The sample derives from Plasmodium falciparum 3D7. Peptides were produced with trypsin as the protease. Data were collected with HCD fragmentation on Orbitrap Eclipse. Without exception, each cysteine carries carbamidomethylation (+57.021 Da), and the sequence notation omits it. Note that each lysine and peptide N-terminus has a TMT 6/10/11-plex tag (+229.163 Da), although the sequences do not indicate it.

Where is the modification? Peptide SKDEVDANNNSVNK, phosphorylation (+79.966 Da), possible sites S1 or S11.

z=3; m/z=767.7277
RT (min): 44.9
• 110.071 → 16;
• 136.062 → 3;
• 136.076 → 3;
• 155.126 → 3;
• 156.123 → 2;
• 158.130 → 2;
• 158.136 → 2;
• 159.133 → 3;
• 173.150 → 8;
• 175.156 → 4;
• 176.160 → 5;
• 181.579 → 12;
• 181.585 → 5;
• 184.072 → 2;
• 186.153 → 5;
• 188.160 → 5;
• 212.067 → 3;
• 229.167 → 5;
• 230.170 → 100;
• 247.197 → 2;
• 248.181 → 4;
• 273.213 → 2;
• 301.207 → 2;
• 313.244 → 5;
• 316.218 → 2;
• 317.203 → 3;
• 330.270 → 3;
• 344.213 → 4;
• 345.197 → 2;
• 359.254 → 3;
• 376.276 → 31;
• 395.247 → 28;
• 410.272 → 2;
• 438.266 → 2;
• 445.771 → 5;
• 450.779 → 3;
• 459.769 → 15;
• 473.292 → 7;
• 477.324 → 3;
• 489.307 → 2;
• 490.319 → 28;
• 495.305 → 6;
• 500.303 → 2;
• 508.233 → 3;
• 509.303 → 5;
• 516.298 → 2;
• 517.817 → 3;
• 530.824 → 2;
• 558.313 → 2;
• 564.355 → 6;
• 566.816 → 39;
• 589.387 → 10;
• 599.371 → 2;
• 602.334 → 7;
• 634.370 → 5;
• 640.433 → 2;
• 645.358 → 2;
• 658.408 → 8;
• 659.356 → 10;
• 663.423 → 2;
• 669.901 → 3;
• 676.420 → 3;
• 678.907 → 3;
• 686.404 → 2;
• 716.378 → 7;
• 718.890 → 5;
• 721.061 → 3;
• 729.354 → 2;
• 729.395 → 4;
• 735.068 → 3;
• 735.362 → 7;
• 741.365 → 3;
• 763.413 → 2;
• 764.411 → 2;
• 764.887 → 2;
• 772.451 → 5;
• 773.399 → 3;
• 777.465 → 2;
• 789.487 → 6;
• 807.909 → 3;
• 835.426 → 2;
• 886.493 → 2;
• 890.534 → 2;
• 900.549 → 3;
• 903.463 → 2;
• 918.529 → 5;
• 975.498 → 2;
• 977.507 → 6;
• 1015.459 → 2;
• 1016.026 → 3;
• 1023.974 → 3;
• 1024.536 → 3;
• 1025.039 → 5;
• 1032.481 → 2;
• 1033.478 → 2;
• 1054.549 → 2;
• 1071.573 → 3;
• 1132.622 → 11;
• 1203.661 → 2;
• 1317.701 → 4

The answer is S11, corresponding to SKDEVDANNNS(+79.97)VNK. Putting the modification on S11 matches b3++ at 395.247, b4++ at 459.769 and b6++ at 566.816; putting it on S1 does not.

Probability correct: 99%
Peak identities: 230.17 is intact tag; 317.20 is b1; 376.28 is y1; 395.25 is b3++; 459.77 is b4++; 473.29 is y2-NH3; 490.32 is y2; 500.30 is b5-H2O++; 509.30 is b5++; 566.82 is b6++; 589.39 is y3; 602.33 is b7++; 658.41 is y4-H3PO4; 659.36 is b8++; 716.38 is b9++; 735.07 is prec-H3PO4+++; 764.89 is b10-NH3++; 773.40 is b10++; 789.49 is b3; 807.91 is b11-H3PO4++; 886.49 is y6-H3PO4; 890.53 is a4; 918.53 is b4; 1071.57 is y8-H3PO4; 1132.62 is b6; 1203.66 is b7; 1317.70 is b8